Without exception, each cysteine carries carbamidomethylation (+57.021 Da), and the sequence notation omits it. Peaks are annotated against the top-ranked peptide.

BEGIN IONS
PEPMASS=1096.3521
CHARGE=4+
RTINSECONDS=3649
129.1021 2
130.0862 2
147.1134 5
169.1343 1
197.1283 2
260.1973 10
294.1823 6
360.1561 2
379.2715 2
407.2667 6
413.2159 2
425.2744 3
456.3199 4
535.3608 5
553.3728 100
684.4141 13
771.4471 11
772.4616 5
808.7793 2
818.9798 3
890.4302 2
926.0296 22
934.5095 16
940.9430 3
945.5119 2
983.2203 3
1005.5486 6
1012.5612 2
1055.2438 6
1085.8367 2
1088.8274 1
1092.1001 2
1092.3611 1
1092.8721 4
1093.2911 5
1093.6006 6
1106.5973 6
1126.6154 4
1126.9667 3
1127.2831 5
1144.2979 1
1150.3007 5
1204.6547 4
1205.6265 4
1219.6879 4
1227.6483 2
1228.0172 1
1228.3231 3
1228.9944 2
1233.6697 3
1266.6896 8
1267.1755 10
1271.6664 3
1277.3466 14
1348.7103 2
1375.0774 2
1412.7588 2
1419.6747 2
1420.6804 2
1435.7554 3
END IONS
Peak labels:
m/z 147.1134: y1 +K
m/z 260.1973: y2 +I
m/z 456.3199: y4 +PV
m/z 553.3728: y5 +P
m/z 684.4141: y6 +M
m/z 771.4471: y7 +S
m/z 934.5095: y8 +Y
m/z 1005.5486: y9 +A
m/z 1106.5973: y10 +T
m/z 1219.6879: y11 +I
m/z 1435.7554: y13 +SE
m/z 1228.9944: y34³⁺
m/z 818.9798: b14²⁺
m/z 926.0296: b16²⁺ +VD
m/z 983.2203: b27³⁺
m/z 1055.2438: b29³⁺ +SE
m/z 1126.6154: b31³⁺ +IT
m/z 1150.3007: b32³⁺ +A
m/z 1204.6547: b33³⁺ +Y
m/z 1233.6697: b34³⁺ +S
m/z 1277.3466: b35³⁺ +M
m/z 1375.0774: b38³⁺ +PPV
m/z 1412.7588: b39³⁺ +I
m/z 129.1021: y1-H2O
m/z 130.0862: y1-NH3
m/z 1092.1001: precursor-NH3⁴⁺
m/z 169.1343: PV-CO internal
m/z 197.1283: PV internal
m/z 294.1823: PPV internal
m/z 407.2667: PPVI internal
ID: NLQVSRVLQRTVIEVDERGTEAVAGILSEITAYSMPPVIK, probability 90%
Modifications: none | Elemental formula: C192H325N53O61S | Matched intensity: 74% | Bond coverage: 14 of 39 | Protein: Protein Z-dependent protease inhibitor (SERPINA10, Q9UK55) | Protein's organism: Homo sapiens | Observed mass: 4381.379 Da

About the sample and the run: Organism of origin: Homo sapiens. The protease here was trypsin. Peptides were fragmented with HCD.